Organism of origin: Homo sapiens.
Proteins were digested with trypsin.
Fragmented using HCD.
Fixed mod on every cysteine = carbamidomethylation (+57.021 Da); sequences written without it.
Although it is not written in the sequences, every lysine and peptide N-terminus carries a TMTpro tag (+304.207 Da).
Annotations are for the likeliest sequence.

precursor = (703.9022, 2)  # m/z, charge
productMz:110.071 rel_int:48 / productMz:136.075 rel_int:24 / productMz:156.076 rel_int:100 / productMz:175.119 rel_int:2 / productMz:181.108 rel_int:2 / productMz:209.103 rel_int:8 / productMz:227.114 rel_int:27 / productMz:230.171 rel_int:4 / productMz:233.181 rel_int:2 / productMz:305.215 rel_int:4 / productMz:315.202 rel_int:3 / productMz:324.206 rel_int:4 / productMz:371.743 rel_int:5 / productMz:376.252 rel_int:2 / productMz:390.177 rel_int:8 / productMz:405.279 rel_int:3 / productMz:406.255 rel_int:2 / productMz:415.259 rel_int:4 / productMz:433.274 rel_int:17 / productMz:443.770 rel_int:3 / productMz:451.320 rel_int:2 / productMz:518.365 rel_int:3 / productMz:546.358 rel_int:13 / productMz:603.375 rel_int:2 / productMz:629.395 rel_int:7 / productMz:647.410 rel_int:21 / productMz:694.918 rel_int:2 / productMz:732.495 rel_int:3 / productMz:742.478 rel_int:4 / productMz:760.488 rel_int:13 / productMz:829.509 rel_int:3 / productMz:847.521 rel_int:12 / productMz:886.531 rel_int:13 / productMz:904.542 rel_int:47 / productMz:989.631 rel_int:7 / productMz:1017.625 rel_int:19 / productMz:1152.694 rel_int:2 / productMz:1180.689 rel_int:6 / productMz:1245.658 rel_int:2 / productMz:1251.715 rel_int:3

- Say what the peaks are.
  156.08 y1, 227.11 y2, 390.18 y3, 433.27 b1, 546.36 b2, 647.41 b3, 760.49 b4, 847.52 b5, 904.54 b6, 1017.63 b7, 1180.69 b8, 1251.72 b9, 209.10 y2-H2O, 629.40 b3-H2O, 742.48 b4-H2O, 829.51 b5-H2O, 886.53 b6-H2O, 405.28 a1, 518.37 a2, 732.50 a4, 989.63 a7, 1152.69 a8, 110.07 immonium H, 136.08 immonium Y, 305.22 tag ion

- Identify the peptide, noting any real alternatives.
  QLTLSGIYAH
Estimated probability: 99%
Competing matches: none close

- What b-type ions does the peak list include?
  b1, b2, b3, b4, b5, b6, b7, b8 and b9.

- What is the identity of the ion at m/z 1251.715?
  m/z 1251.715 is due to b9, that is, the first 9 residues (QLTLSGIYA), charge 1+.

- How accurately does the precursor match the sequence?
  We calculate m/z 703.9018, so the error is +0.6 ppm.

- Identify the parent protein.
  Forkhead box protein K1 (FOXK1, P85037), residues 325 to 334.